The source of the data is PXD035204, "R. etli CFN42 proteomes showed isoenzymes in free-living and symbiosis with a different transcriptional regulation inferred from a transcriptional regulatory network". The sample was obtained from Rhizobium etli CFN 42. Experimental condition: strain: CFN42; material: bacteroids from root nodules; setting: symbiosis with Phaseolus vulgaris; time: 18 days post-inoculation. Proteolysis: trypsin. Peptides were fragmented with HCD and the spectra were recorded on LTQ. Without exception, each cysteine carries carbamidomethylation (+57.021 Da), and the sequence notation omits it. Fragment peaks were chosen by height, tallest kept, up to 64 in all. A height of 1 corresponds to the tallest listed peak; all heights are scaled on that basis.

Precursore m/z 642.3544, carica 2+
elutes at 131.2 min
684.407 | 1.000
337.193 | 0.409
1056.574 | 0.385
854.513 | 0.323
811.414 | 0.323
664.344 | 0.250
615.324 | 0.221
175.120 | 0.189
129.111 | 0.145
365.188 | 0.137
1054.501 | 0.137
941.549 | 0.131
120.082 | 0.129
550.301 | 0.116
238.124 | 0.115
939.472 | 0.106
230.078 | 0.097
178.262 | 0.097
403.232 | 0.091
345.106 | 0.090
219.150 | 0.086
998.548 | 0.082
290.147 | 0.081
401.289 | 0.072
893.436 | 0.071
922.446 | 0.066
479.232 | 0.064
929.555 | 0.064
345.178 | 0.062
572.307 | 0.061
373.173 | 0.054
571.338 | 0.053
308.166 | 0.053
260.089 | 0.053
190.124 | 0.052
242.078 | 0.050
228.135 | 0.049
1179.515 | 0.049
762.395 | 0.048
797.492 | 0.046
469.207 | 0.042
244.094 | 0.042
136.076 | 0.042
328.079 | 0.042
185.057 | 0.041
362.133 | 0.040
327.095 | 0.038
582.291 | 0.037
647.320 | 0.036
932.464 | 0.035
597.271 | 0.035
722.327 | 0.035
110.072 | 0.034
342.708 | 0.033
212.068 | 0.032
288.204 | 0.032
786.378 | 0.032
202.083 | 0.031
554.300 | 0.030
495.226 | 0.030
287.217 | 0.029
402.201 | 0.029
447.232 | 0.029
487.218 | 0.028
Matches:
#1 GGIN[Deamidated]SGIPADLIR (0.99)
Chemical formula: C55H94N16O19
Calculated monoisotopic mass: 1282.6881 Da
Error: +4.8 ppm
Explained intensity: 39%
Backbone bonds with an ion: 8 of 12
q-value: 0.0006
Peak assignments: {"684.41": "y6", "1056.57": "y10", "854.51": "y8", "175.12": "y1", "941.55": "y9", "401.29": "y3", "373.17": "internal GIN[Deamidated]S", "260.09": "internal N[Deamidated]SG", "242.08": "internal N[Deamidated]SG-H2O", "228.14": "b3", "797.49": "y7", "469.21": "b6-H2O", "582.29": "b7-H2O", "342.71": "y6^2", "288.20": "y2", "487.22": "b6"}